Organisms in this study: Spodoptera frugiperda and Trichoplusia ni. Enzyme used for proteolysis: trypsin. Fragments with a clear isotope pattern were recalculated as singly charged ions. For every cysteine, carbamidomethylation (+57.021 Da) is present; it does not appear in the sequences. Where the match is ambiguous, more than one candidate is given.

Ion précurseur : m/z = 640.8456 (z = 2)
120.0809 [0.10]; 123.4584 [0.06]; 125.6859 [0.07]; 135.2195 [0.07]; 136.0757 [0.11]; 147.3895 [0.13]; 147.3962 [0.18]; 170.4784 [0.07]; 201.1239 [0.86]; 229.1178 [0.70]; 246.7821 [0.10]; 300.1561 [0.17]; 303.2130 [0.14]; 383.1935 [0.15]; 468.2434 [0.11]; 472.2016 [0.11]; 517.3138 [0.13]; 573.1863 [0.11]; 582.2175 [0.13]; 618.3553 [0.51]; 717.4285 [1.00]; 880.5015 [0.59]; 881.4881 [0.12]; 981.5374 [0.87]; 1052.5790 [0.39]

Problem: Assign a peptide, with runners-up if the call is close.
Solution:
1. DLATYVTVDRK 99%

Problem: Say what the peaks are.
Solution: 303.2130 y2, 517.3138 y4, 618.3553 y5, 717.4285 y6, 880.5015 y7, 981.5374 y8, 1052.5790 y9, 229.1178 b2, 300.1561 b3, 383.1935 b4-H2O, 201.1239 a2, 136.0757 imm(Y)

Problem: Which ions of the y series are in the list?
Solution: y2, y4, y5, y6, y7, y8 and y9.

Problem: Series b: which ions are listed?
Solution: b2 and b3.